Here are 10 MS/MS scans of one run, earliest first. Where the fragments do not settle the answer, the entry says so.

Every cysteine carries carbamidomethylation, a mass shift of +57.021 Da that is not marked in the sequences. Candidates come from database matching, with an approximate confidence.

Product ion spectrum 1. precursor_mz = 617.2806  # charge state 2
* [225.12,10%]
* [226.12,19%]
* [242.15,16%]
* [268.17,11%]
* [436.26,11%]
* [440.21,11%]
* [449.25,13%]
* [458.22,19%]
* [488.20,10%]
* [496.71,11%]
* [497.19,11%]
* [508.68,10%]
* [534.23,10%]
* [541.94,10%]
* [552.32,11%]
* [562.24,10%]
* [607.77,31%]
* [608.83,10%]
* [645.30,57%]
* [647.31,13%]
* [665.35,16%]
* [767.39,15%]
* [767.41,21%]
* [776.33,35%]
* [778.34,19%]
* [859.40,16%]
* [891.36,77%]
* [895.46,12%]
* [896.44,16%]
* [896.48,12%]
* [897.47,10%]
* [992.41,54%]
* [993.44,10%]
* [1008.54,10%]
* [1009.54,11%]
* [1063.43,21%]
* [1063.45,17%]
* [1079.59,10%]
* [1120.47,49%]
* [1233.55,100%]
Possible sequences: {"LGATDMN[Ammonia-loss]GTTNR": "very weak", "LGATDMNGTTN[Ammonia-loss]R": "very weak"}
Annotation (best match):
* [225.12,10%] n/a
* [226.12,19%] n/a
* [242.15,16%] b3
* [268.17,11%] n/a
* [436.26,11%] n/a
* [440.21,11%] b5-H2O
* [449.25,13%] n/a
* [458.22,19%] b5
* [488.20,10%] y9-NH3^2
* [496.71,11%] y9^2
* [497.19,11%] n/a
* [508.68,10%] n/a
* [534.23,10%] n/a
* [541.94,10%] n/a
* [552.32,11%] n/a
* [562.24,10%] n/a
* [607.77,31%] n/a
* [608.83,10%] n/a
* [645.30,57%] y6
* [647.31,13%] n/a
* [665.35,16%] n/a
* [767.39,15%] n/a
* [767.41,21%] n/a
* [776.33,35%] y7
* [778.34,19%] n/a
* [859.40,16%] n/a
* [891.36,77%] y8
* [895.46,12%] n/a
* [896.44,16%] n/a
* [896.48,12%] n/a
* [897.47,10%] n/a
* [992.41,54%] y9
* [993.44,10%] n/a
* [1008.54,10%] n/a
* [1009.54,11%] n/a
* [1063.43,21%] n/a
* [1063.45,17%] y10
* [1079.59,10%] n/a
* [1120.47,49%] y11
* [1233.55,100%] precursor

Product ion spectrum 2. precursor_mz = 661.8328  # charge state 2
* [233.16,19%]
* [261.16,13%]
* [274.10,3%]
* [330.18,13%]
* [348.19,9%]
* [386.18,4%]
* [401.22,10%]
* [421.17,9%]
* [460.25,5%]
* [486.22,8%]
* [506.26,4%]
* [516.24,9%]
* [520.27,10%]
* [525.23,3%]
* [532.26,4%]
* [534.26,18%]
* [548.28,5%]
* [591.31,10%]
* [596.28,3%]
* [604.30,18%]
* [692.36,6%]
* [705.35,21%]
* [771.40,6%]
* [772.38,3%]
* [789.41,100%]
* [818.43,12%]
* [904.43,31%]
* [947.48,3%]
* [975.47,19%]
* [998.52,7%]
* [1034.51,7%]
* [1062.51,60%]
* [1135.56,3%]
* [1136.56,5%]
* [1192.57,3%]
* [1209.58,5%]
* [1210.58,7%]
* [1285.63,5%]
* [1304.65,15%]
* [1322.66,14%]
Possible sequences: {"LFSADPTAGTNTK": "very strong"}
Mods: none; Formula: C57H91N15O21; Precursor mass error: -0.3 ppm; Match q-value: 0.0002; Peptide ends: one end was not made by the enzyme
Annotation:
* [233.16,19%] a2
* [261.16,13%] b2
* [274.10,3%] int(SAD)
* [330.18,13%] b3-H2O
* [348.19,9%] b3
* [386.18,4%] n/a
* [401.22,10%] b4-H2O
* [421.17,9%] int(FSAD)
* [460.25,5%] n/a
* [486.22,8%] n/a
* [506.26,4%] a5
* [516.24,9%] b5-H2O
* [520.27,10%] y5
* [525.23,3%] n/a
* [532.26,4%] n/a
* [534.26,18%] b5
* [548.28,5%] n/a
* [591.31,10%] y6
* [596.28,3%] y12-H2O^2
* [604.30,18%] n/a
* [692.36,6%] y7
* [705.35,21%] n/a
* [771.40,6%] y8-H2O
* [772.38,3%] y8-NH3
* [789.41,100%] y8
* [818.43,12%] n/a
* [904.43,31%] y9
* [947.48,3%] n/a
* [975.47,19%] y10
* [998.52,7%] n/a
* [1034.51,7%] n/a
* [1062.51,60%] y11
* [1135.56,3%] n/a
* [1136.56,5%] n/a
* [1192.57,3%] n/a
* [1209.58,5%] y12
* [1210.58,7%] y12+i
* [1285.63,5%] n/a
* [1304.65,15%] n/a
* [1322.66,14%] precursor

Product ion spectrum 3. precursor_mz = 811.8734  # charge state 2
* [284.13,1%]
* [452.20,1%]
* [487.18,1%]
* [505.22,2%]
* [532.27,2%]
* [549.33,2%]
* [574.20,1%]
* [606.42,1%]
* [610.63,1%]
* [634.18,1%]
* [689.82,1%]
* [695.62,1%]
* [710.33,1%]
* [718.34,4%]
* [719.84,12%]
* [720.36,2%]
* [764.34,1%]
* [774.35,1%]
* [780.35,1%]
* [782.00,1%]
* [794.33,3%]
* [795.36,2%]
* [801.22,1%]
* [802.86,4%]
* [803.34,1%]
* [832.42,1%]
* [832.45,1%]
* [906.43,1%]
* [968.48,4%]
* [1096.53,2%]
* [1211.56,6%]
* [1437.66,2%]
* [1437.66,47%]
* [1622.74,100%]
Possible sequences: {"GQPEN[Deamidated]GAHLADDLER": "strong"}
Mods: deamidation on N5; Formula: C66H103N21O27; Precursor mass error: -0.6 ppm; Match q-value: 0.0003
Annotation:
* [284.13,1%] n/a
* [452.20,1%] n/a
* [487.18,1%] n/a
* [505.22,2%] n/a
* [532.27,2%] y4
* [549.33,2%] n/a
* [574.20,1%] n/a
* [606.42,1%] n/a
* [610.63,1%] n/a
* [634.18,1%] n/a
* [689.82,1%] n/a
* [695.62,1%] n/a
* [710.33,1%] y13-H2O^2
* [718.34,4%] y6
* [719.84,12%] n/a
* [720.36,2%] n/a
* [764.34,1%] n/a
* [774.35,1%] y14-H2O^2
* [780.35,1%] n/a
* [782.00,1%] n/a
* [794.33,3%] n/a
* [795.36,2%] n/a
* [801.22,1%] n/a
* [802.86,4%] precursor-H2O^2
* [803.34,1%] n/a
* [832.42,1%] n/a
* [832.45,1%] n/a
* [906.43,1%] n/a
* [968.48,4%] y8
* [1096.53,2%] y10
* [1211.56,6%] y11
* [1437.66,2%] y13
* [1437.66,47%] n/a
* [1622.74,100%] precursor

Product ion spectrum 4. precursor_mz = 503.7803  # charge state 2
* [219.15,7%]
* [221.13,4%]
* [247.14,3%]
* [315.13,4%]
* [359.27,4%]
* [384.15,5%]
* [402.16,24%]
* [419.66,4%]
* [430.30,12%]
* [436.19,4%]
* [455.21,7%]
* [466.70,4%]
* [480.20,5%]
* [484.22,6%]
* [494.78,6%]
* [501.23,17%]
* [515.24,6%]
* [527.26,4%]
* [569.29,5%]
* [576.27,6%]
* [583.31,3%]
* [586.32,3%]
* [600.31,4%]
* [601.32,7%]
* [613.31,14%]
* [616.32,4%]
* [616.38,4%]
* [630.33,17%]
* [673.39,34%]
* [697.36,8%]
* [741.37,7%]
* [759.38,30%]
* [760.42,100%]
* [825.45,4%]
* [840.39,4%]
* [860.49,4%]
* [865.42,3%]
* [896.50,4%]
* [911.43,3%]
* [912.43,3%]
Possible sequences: {"FVSGADAVIK": "weak"}
Annotation:
* [219.15,7%] a2
* [221.13,4%] n/a
* [247.14,3%] b2
* [315.13,4%] n/a
* [359.27,4%] y3
* [384.15,5%] n/a
* [402.16,24%] n/a
* [419.66,4%] n/a
* [430.30,12%] y4
* [436.19,4%] n/a
* [455.21,7%] n/a
* [466.70,4%] n/a
* [480.20,5%] n/a
* [484.22,6%] n/a
* [494.78,6%] precursor-H2O^2
* [501.23,17%] n/a
* [515.24,6%] n/a
* [527.26,4%] n/a
* [569.29,5%] n/a
* [576.27,6%] n/a
* [583.31,3%] n/a
* [586.32,3%] n/a
* [600.31,4%] n/a
* [601.32,7%] n/a
* [613.31,14%] n/a
* [616.32,4%] n/a
* [616.38,4%] n/a
* [630.33,17%] n/a
* [673.39,34%] y7
* [697.36,8%] n/a
* [741.37,7%] n/a
* [759.38,30%] n/a
* [760.42,100%] y8
* [825.45,4%] n/a
* [840.39,4%] n/a
* [860.49,4%] n/a
* [865.42,3%] n/a
* [896.50,4%] n/a
* [911.43,3%] n/a
* [912.43,3%] n/a

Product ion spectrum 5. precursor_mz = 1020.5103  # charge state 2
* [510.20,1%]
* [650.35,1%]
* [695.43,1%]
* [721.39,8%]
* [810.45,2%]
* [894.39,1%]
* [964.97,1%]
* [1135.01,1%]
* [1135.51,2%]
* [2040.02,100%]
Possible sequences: {"IFILHADHEQN[Deamidated]ASTSTVR": "weak", "IFILHADHEQ[Deamidated]NASTSTVR": "very weak"}
Annotation (best match):
* [510.20,1%] n/a
* [650.35,1%] y6
* [695.43,1%] b6
* [721.39,8%] y7
* [810.45,2%] b7
* [894.39,1%] n/a
* [964.97,1%] n/a
* [1135.01,1%] n/a
* [1135.51,2%] n/a
* [2040.02,100%] precursor

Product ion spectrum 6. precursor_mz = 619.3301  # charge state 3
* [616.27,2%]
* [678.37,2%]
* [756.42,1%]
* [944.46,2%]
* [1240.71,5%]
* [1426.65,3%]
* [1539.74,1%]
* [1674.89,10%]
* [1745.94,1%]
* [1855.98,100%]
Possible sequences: none found

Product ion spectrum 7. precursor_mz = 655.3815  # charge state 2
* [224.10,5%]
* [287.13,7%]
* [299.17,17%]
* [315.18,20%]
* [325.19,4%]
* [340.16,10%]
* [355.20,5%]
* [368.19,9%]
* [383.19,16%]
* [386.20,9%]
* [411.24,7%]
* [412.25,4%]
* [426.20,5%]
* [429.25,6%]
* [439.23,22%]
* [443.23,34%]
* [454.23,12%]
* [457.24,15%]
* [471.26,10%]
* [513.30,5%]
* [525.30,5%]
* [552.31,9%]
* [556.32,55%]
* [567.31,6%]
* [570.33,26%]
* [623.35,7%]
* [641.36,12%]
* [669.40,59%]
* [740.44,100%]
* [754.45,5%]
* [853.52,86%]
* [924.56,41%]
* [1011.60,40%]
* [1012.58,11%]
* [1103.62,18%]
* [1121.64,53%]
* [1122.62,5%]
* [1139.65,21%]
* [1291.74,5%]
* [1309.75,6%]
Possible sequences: {"AVQSALALLQGT[Dehydrated]R": "strong"}
Mods: dehydration on T12; Formula: C57H100N18O17; Precursor mass error: -2.2 ppm; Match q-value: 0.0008
Annotation:
* [224.10,5%] n/a
* [287.13,7%] int(QSA)
* [299.17,17%] b3
* [315.18,20%] y3
* [325.19,4%] n/a
* [340.16,10%] n/a
* [355.20,5%] n/a
* [368.19,9%] b4-H2O
* [383.19,16%] n/a
* [386.20,9%] b4
* [411.24,7%] n/a
* [412.25,4%] n/a
* [426.20,5%] n/a
* [429.25,6%] a5
* [439.23,22%] b5-H2O
* [443.23,34%] y4
* [454.23,12%] n/a
* [457.24,15%] b5
* [471.26,10%] n/a
* [513.30,5%] n/a
* [525.30,5%] n/a
* [552.31,9%] b6-H2O
* [556.32,55%] y5
* [567.31,6%] n/a
* [570.33,26%] b6
* [623.35,7%] b7-H2O
* [641.36,12%] b7
* [669.40,59%] y6
* [740.44,100%] y7
* [754.45,5%] b8
* [853.52,86%] y8
* [924.56,41%] y9
* [1011.60,40%] y10
* [1012.58,11%] n/a
* [1103.62,18%] n/a
* [1121.64,53%] y11-H2O
* [1122.62,5%] y11-NH3
* [1139.65,21%] y11
* [1291.74,5%] n/a
* [1309.75,6%] precursor

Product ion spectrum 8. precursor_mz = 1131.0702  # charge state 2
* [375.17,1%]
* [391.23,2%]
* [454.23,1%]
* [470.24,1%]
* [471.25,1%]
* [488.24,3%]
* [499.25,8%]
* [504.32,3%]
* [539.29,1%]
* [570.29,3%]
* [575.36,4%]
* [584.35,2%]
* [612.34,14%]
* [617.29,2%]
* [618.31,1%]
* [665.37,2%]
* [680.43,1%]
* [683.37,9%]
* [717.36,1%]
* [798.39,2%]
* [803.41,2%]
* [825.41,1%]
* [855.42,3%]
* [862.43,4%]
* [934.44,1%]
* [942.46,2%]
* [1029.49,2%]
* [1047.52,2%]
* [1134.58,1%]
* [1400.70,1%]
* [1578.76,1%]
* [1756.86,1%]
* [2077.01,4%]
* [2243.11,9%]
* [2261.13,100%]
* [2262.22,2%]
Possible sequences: {"ALGGEAIAN[Deamidated]GSSVTDDAGVALMIK": "strong"}
Mods: deamidation on N9; Formula: C95H161N25O36S; Precursor mass error: +0.1 ppm; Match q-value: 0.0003
Annotation:
* [375.17,1%] n/a
* [391.23,2%] y3
* [454.23,1%] n/a
* [470.24,1%] n/a
* [471.25,1%] a6
* [488.24,3%] n/a
* [499.25,8%] b6
* [504.32,3%] y4
* [539.29,1%] n/a
* [570.29,3%] n/a
* [575.36,4%] y5
* [584.35,2%] n/a
* [612.34,14%] b7
* [617.29,2%] n/a
* [618.31,1%] n/a
* [665.37,2%] b8-H2O
* [680.43,1%] n/a
* [683.37,9%] b8
* [717.36,1%] n/a
* [798.39,2%] b9
* [803.41,2%] n/a
* [825.41,1%] y17^2
* [855.42,3%] b10
* [862.43,4%] n/a
* [934.44,1%] n/a
* [942.46,2%] b11
* [1029.49,2%] b12
* [1047.52,2%] n/a
* [1134.58,1%] n/a
* [1400.70,1%] n/a
* [1578.76,1%] y16
* [1756.86,1%] n/a
* [2077.01,4%] y22
* [2243.11,9%] n/a
* [2261.13,100%] precursor
* [2262.22,2%] n/a

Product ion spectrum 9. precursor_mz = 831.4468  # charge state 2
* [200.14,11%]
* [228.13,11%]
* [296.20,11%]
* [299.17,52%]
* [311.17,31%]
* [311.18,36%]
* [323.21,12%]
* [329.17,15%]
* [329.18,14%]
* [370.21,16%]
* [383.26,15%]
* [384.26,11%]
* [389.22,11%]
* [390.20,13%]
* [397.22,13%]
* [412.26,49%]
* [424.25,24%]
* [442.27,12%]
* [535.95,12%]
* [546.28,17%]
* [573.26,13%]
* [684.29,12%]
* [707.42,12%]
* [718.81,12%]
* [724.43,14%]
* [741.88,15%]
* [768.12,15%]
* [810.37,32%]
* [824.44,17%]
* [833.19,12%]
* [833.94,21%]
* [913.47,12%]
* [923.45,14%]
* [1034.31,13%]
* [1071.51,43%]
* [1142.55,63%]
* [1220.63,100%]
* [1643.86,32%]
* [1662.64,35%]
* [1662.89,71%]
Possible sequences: {"LQSLPLSLSFGQ[Deamidated]TGGR": "moderate"}
Annotation:
* [200.14,11%] n/a
* [228.13,11%] n/a
* [296.20,11%] n/a
* [299.17,52%] n/a
* [311.17,31%] n/a
* [311.18,36%] b3-H2O
* [323.21,12%] n/a
* [329.17,15%] n/a
* [329.18,14%] b3
* [370.21,16%] n/a
* [383.26,15%] n/a
* [384.26,11%] n/a
* [389.22,11%] n/a
* [390.20,13%] y4
* [397.22,13%] n/a
* [412.26,49%] n/a
* [424.25,24%] b4-H2O
* [442.27,12%] b4
* [535.95,12%] n/a
* [546.28,17%] n/a
* [573.26,13%] n/a
* [684.29,12%] n/a
* [707.42,12%] n/a
* [718.81,12%] n/a
* [724.43,14%] n/a
* [741.88,15%] n/a
* [768.12,15%] n/a
* [810.37,32%] y8
* [824.44,17%] n/a
* [833.19,12%] n/a
* [833.94,21%] n/a
* [913.47,12%] n/a
* [923.45,14%] y9
* [1034.31,13%] n/a
* [1071.51,43%] n/a
* [1142.55,63%] n/a
* [1220.63,100%] y12
* [1643.86,32%] n/a
* [1662.64,35%] n/a
* [1662.89,71%] n/a

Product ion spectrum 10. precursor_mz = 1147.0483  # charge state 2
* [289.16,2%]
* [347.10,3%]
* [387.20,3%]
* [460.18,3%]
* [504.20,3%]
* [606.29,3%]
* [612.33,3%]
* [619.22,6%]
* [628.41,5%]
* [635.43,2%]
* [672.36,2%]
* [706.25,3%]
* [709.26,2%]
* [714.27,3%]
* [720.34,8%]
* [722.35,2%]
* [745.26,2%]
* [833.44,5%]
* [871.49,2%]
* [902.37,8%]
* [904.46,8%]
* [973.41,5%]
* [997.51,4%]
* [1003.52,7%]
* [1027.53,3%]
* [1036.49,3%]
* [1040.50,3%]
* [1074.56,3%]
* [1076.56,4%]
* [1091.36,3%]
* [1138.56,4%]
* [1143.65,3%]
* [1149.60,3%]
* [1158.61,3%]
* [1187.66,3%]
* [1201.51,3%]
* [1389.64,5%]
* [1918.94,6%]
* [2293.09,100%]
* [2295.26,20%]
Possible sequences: {"SGETEDSTIADLAVALNCGQ[Deamidated]IK": "moderate", "SGETEDSTIADLAVALN[Deamidated]CGQIK": "very weak"}
Annotation (best match):
* [289.16,2%] n/a
* [347.10,3%] n/a
* [387.20,3%] n/a
* [460.18,3%] int(CGQ[Deamidated]I)
* [504.20,3%] b5
* [606.29,3%] y5
* [612.33,3%] n/a
* [619.22,6%] b6
* [628.41,5%] n/a
* [635.43,2%] n/a
* [672.36,2%] n/a
* [706.25,3%] b7
* [709.26,2%] n/a
* [714.27,3%] n/a
* [720.34,8%] y6
* [722.35,2%] n/a
* [745.26,2%] n/a
* [833.44,5%] n/a
* [871.49,2%] n/a
* [902.37,8%] b9-H2O
* [904.46,8%] y8
* [973.41,5%] b10-H2O
* [997.51,4%] n/a
* [1003.52,7%] y9
* [1027.53,3%] n/a
* [1036.49,3%] n/a
* [1040.50,3%] n/a
* [1074.56,3%] y10
* [1076.56,4%] n/a
* [1091.36,3%] n/a
* [1138.56,4%] n/a
* [1143.65,3%] n/a
* [1149.60,3%] n/a
* [1158.61,3%] n/a
* [1187.66,3%] y11
* [1201.51,3%] b12-H2O
* [1389.64,5%] b14
* [1918.94,6%] y18
* [2293.09,100%] precursor
* [2295.26,20%] n/a

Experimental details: Organism: Caulobacter vibrioides NA1000. Sample conditions: strain: NA1000; material: whole cells. The protease used was trypsin. Source instrument: timsTOF Pro.